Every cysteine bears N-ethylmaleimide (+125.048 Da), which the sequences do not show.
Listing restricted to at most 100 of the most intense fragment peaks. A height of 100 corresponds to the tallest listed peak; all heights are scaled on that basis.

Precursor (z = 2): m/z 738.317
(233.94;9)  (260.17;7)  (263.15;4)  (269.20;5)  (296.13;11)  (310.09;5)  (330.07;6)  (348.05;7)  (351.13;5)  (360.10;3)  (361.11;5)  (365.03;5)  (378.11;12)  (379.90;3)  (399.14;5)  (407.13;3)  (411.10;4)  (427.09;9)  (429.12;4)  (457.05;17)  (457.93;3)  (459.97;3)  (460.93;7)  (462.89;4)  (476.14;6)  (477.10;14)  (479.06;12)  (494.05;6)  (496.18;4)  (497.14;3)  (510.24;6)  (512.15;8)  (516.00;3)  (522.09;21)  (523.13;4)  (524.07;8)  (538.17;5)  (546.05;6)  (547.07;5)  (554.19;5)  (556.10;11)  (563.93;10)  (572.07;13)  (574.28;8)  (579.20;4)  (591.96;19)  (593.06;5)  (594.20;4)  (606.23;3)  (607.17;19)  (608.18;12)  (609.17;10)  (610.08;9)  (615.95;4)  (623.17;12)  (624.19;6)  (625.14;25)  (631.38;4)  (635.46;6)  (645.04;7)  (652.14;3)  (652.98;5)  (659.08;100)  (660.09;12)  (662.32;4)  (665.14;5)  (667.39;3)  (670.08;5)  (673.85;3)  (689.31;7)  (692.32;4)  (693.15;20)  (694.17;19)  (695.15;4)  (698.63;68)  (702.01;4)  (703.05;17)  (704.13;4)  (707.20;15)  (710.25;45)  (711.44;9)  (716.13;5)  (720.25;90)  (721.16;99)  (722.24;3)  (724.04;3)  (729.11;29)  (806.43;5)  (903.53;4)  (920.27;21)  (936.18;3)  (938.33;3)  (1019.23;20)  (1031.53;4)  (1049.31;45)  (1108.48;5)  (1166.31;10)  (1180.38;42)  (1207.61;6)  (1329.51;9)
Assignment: GTHMENAYDFYK
Conf.: high, 99%
Other candidates: -
Modifications: none
Calculated mass: 1474.6187 Da
Explained intensity: 34%
Species: Mus musculus
Measured neutral mass: 1474.619 Da
Stretches of unproven order: A7-Y8
Matched peaks: b3 296.13; y2 310.09; a4 399.14; b4 427.09; y3 457.05; y3 isotope 457.93; b5-H2O 538.17; y4-H2O 554.19; b5 556.10; y4 572.07; b6-H2O 652.14; y10++ 659.08; b6 670.08; y11++ 710.25; prec-H2O++ 729.11; y7 920.27; b9 1019.23; y8 1049.31; b10 1166.31; y9 1180.38; b11 1329.51

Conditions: Peptides were generated by digestion with trypsin. Acquired on Orbitrap Fusion Lumos with CID. Low-resolution MS/MS; allow 0.5 m/z on fragment masses.